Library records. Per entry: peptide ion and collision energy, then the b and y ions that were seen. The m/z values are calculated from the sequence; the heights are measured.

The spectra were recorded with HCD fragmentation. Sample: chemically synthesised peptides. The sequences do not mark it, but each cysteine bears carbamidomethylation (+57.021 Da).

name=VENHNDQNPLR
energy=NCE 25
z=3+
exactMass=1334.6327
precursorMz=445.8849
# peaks
175.12 <0.140> y1
193.13 <0.250> y3(2+)
229.12 <0.140> b2
250.15 <0.020> y4(2+)
288.20 <0.070> y2
297.64 <0.010> b5(2+)
355.15 <0.110> b6(2+)
385.26 <1.000> y3
419.18 <0.070> b7(2+)
476.20 <0.040> b8(2+)
480.22 <0.030> b4
497.25 <0.140> y8(2+)
499.30 <0.390> y4
554.27 <0.310> y9(2+)
594.26 <0.030> b5
618.79 <0.370> y10(2+)
627.36 <0.070> y5
709.29 <0.130> b6
742.38 <0.040> y6
837.35 <0.140> b7
856.43 <0.080> y7
951.39 <0.050> b8

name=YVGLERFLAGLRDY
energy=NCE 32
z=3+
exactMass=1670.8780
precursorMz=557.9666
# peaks
263.14 <0.060> b2
320.16 <0.010> b3
555.81 <0.020> y9(2+)
620.33 <0.040> y10(2+)
623.31 <0.030> y5
676.87 <0.030> y11(2+)
694.35 <0.040> y6
705.38 <1.000> y12(2+)
754.91 <0.140> y13(2+)

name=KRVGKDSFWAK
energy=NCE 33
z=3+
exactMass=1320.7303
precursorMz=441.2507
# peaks
147.11 <1.000> y1
218.15 <0.769> y2
285.20 <0.308> b2
342.71 <0.192> b6(2+)
384.27 <0.038> b3
386.23 <0.135> b7(2+)
404.23 <0.712> y3
441.29 <0.615> b4
459.76 <0.269> b8(2+)
469.74 <0.019> y8(2+)
519.27 <0.019> y9(2+)
551.30 <0.346> y4
552.80 <0.212> b9(2+)
569.39 <0.269> b5
588.32 <0.327> b10(2+)
597.32 <0.173> y10(2+)
638.33 <0.481> y5
684.42 <0.173> b6
753.36 <0.365> y6
771.45 <0.096> b7
918.52 <0.154> b8

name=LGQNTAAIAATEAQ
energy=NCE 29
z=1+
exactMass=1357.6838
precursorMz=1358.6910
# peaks
147.08 <0.030> y1
218.11 <0.080> y2
299.17 <0.100> b3
347.16 <0.040> y3
413.21 <0.120> b4
448.20 <0.110> y4
514.26 <0.150> b5
519.24 <0.080> y5
585.30 <0.300> b6
590.28 <0.130> y6
656.34 <1.000> b7
703.36 <0.170> y7
769.42 <0.670> b8
774.40 <0.120> y8
840.46 <0.550> b9
845.44 <0.030> y9
911.49 <0.360> b10
946.48 <0.020> y10
1012.54 <0.150> b11
1141.58 <0.110> b12
1212.62 <0.100> b13

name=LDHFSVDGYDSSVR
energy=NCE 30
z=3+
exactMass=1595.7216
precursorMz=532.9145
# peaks
175.12 <0.160> y1
274.19 <0.020> y2
361.22 <0.190> y3
363.67 <0.020> y6(2+)
366.18 <0.110> b3
448.25 <0.660> y4
513.25 <0.070> b4
563.28 <1.000> y5
600.28 <0.160> b5
699.35 <0.080> b6
726.34 <0.100> y6
783.36 <0.150> y7
814.37 <0.070> b7
871.39 <0.280> b8
898.39 <0.110> y8

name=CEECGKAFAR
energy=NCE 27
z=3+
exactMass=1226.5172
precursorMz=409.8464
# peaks
175.12 <0.220> y1
197.12 <0.022> y3(2+)
232.63 <0.044> y4(2+)
246.16 <0.209> y2
290.08 <0.242> b2
296.68 <0.066> y5(2+)
325.19 <0.242> y6(2+)
382.64 <0.011> b6(2+)
393.22 <0.527> y3
405.21 <0.813> y7(2+)
418.16 <0.022> b7(2+)
419.12 <0.099> b3
464.26 <1.000> y4
469.73 <0.813> y8(2+)
534.25 <0.659> y9(2+)
579.15 <0.011> b4
592.36 <0.099> y5
636.18 <0.022> b5
649.38 <0.242> y6
809.41 <0.077> y7

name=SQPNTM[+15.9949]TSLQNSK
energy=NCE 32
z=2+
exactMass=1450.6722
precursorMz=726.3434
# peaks
147.11 <0.080> y1
216.10 <0.390> b2
234.14 <0.110> y2
313.15 <0.090> b3
348.19 <0.130> y3
476.25 <0.100> y4
513.25 <0.040> y9(2+)
589.33 <0.080> y5
618.80 <1.000> y11(2+)
676.36 <0.150> y6
777.41 <0.180> y7
924.45 <0.110> y8
1025.49 <0.200> y9
1139.54 <0.110> y10
1236.59 <0.350> y11